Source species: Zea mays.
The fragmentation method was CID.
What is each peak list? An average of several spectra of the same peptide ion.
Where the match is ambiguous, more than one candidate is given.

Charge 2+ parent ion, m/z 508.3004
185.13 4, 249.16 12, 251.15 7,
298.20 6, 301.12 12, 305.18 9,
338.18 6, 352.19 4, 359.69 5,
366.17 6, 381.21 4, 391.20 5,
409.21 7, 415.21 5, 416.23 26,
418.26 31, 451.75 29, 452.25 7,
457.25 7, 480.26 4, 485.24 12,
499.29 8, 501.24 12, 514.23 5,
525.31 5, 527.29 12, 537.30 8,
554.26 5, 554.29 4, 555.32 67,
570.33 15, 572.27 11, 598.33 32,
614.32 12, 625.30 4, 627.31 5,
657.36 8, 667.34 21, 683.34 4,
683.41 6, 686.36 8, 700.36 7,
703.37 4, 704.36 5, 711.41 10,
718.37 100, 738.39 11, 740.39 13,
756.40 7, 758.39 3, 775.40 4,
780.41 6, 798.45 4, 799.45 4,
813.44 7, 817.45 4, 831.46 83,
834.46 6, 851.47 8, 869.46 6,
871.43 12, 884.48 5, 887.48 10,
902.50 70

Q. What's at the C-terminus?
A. K, lysine.

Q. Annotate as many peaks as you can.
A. 185.13 (b_2); 251.15 (int. HL); 298.20 (b_3); 301.12 (int. YH); 305.18 (y_3); 338.18 (int. HLS); 359.69 (y_6(2+)); 409.21 (int. HLSA); 416.23 (y_7(2+)); 418.26 (y_4); 451.75 (y_8(2+)); 452.25 (y_8(2+) iso1); 485.24 (int. ALYH); 499.29 (precursor-H2O(2+)); 501.24 (int. YHLS); 527.29 (int. LYHL); 537.30 (y_5-H2O); 555.32 (y_5); 570.33 (a_5); 598.33 (b_5); 683.41 (a_6); 700.36 (y_6-H2O); 711.41 (b_6); 718.37 (y_6); 780.41 (b_7-H2O); 798.45 (b_7); 813.44 (y_7-H2O); 831.46 (y_7); 851.47 (b_8-H2O); 869.46 (b_8); 884.48 (y_8-H2O); 902.50 (y_8)

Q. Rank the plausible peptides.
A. LALYHLSAK
Confidence: 99%
Competing matches: none

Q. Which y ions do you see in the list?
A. y3, y4, y5, y6, y7 and y8.